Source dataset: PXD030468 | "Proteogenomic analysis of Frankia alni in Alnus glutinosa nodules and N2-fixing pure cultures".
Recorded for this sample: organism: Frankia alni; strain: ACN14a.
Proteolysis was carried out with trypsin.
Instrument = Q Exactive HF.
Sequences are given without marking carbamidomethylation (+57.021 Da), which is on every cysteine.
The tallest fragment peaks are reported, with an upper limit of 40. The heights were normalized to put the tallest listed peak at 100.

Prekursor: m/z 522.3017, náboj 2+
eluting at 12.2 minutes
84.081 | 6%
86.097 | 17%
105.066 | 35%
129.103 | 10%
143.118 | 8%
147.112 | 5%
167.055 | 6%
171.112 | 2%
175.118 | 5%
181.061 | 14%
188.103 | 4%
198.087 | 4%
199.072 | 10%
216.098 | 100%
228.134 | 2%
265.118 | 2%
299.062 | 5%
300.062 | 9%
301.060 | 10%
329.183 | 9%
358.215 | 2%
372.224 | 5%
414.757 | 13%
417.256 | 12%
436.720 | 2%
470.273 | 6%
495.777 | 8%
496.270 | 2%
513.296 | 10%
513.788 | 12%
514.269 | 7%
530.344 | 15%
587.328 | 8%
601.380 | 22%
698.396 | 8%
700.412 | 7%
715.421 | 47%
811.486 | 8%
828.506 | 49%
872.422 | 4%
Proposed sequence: SQLNAINRK
Certainty: firm
PTMs: none
Elemental formula: C43H78N16O14
Error: +0.5 ppm
Intensity explained: 73%
Bond coverage: 6 of 8
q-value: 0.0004
Neutral mass: 1042.589 Da
Stretches of unproven order: S1-Q2, N7-R8
Fragment assignments: 84.08 imm. K-NH3, 86.10 imm. L/I, 129.10 y1-H2O, 147.11 y1, 188.10 a2, 198.09 b2-H2O, 199.07 b2-NH3, 216.10 b2, 228.13 internal-LN, 329.18 b3, 358.22 y6(2+), 414.76 y7(2+), 417.26 y3, 470.27 y8-NH3(2+), 513.30 precursor-H2O(2+), 513.79 precursor-NH3(2+), 530.34 y4, 601.38 y5, 698.40 y6-NH3, 715.42 y6, 811.49 y7-NH3, 828.51 y7